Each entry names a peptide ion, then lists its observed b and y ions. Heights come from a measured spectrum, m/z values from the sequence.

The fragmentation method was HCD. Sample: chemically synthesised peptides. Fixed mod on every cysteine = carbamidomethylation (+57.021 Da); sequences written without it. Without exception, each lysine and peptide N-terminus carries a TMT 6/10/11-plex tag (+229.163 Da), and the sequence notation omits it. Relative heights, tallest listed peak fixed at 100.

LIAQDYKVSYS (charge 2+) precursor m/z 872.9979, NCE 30
343.254;100 [b1]
456.338;60 [b2]
527.375;40 [b3]
645.895;60 [b7^2]
695.429;60 [b8^2]
738.945;60 [b9^2]
770.461;80 [b5]
812.472;20 [y5]
820.477;40 [b10^2]
975.535;40 [y6]
1289.657;20 [y9]

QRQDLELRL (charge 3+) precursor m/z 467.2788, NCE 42
132.102;12 [y1]
257.669;20 [b2^2]
288.203;66 [y2]
321.698;7 [b3^2]
358.229;24 [b1]
379.211;100 [b4^2]
401.287;37 [y3]
435.753;17 [b5^2]
500.275;57 [b6^2]
514.330;17 [b2]
530.330;54 [y4]
556.817;10 [b7^2]
643.414;22 [y5]
757.415;3 [b4]
758.441;9 [y6]
870.500;3 [b5]
886.499;4 [y7]
999.542;5 [b6]

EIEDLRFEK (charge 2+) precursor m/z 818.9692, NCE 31
359.213;20 [b1]
376.276;26 [y1]
461.290;80 [y5^2]
472.297;7 [b2]
493.279;3 [b6^2]
505.318;4 [y2]
518.803;13 [y6^2]
601.339;10 [b3]
631.335;17 [b8^2]
639.866;36 [y8^2]
652.387;12 [y3]
716.366;100 [b4]
808.488;4 [y4]
829.450;4 [b5]
921.572;95 [y5]
985.552;9 [b6]
1036.599;9 [y6]
1132.620;4 [b7]
1165.641;8 [y7]
1261.663;15 [b8]
1278.725;16 [y8]

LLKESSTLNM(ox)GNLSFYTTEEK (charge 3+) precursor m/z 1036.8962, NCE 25
376.276;33 [y1]
505.318;33 [y2]
735.409;17 [y4]
796.460;33 [b10^2]
836.456;50 [y5]
881.992;33 [b12^2]
938.534;100 [b13^2]
982.050;67 [b14^2]
999.520;67 [y6]
1055.585;50 [b15^2]
1137.116;33 [b16^2]
1146.588;33 [y7]
1233.620;67 [y8]
1302.685;17 [b19^2]

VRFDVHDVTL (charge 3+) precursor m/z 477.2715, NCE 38
132.102;6 [y1]
233.150;10 [y2]
374.221;34 [b4^2]
423.755;15 [b5^2]
492.285;24 [b6^2]
549.798;100 [b7^2]
599.333;4 [b8^2]
747.435;5 [b4]
846.503;2 [b5]

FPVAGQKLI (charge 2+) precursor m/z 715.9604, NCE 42
377.239;100 [b1]
474.291;12 [b2]
527.845;1 [y8^2]
573.360;16 [b3]
593.871;9 [b7^2]
602.444;19 [y3]
644.397;11 [b4]
650.413;2 [b8^2]
701.418;7 [b5]
730.502;6 [y4]
787.524;23 [y5]
829.477;7 [b6]
858.561;26 [y6]
957.629;7 [y7]
1054.682;39 [y8]